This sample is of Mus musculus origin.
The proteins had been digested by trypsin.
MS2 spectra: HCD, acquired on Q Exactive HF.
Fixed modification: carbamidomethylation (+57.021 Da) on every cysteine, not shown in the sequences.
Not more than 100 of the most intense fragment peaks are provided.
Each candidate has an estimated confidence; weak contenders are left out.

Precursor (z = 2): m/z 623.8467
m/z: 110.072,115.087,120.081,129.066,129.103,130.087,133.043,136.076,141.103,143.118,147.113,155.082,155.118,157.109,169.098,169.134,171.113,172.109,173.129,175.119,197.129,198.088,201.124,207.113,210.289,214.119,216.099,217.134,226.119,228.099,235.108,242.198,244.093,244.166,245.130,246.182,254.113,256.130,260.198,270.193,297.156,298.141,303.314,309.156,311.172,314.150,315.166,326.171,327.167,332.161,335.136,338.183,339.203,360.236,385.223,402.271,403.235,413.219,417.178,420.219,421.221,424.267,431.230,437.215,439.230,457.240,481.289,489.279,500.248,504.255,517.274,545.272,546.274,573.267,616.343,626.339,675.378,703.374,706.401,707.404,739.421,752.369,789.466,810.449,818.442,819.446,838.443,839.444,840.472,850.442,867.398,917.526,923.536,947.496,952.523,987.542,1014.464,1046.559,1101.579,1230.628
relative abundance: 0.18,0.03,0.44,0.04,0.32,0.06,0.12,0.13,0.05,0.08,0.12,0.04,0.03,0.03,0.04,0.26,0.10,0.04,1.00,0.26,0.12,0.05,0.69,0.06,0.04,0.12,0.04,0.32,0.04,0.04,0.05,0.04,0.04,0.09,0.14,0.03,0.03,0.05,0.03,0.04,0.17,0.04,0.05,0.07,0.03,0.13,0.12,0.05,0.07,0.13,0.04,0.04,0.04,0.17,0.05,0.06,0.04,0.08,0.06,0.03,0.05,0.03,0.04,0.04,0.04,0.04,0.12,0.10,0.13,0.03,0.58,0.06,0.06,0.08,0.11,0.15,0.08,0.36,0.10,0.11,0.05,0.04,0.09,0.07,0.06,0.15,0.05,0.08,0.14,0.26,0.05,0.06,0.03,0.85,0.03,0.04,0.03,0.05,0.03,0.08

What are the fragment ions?
y1 +R: 175.119
y4 +GTS: 420.219
y5 +P: 517.274
y6 +V: 616.343
y7 +S: 703.374
y8 +F: 850.442
y9 +P: 947.496
y10 +V: 1046.559
b2 +TV: 201.124
y1-H2O: 157.109
y5-NH3: 500.248
a2: 173.129
int PG: 155.082
int VP-CO: 169.134
int VP: 197.129
int FS-CO: 207.113
int PF-CO: 217.134
int FS: 235.108
int PF: 245.130
int PGT: 256.130
int PFS-H2O: 314.150
int PFS: 332.161
int VPFS: 431.230
imm(F): 120.081

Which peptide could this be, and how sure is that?
TVVPFSVPGTSR
Conf.: 0.99

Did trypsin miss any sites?
No.

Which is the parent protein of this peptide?
Phospholipid-transporting ATPase ABCA3 (Abca3, Q8R420), residues 966 to 977.